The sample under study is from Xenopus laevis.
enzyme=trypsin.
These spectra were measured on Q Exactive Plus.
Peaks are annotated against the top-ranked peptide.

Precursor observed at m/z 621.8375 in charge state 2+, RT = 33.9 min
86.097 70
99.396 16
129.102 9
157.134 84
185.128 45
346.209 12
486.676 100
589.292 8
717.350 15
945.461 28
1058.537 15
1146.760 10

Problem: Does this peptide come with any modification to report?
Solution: None to report.

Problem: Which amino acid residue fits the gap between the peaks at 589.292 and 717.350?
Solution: The interval measures 128.058 and matches glutamine (Q), residue mass 128.059.

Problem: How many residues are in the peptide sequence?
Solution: A total of 11 residues.

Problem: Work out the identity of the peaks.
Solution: y3 (346.209) | y5 (589.292) | y6 (717.350) | y8 (945.461) | y9 (1058.537) | b2 (185.128) | y1-H2O (129.102) | a2 (157.134) | imm. L/I (86.097)

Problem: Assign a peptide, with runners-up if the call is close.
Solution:
#1 AILDIQNEAQK, 99%

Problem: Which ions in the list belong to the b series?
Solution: b2.

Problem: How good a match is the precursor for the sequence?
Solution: Calculated m/z: 621.8381; error: -0.9 ppm.

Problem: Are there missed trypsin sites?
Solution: No site was missed.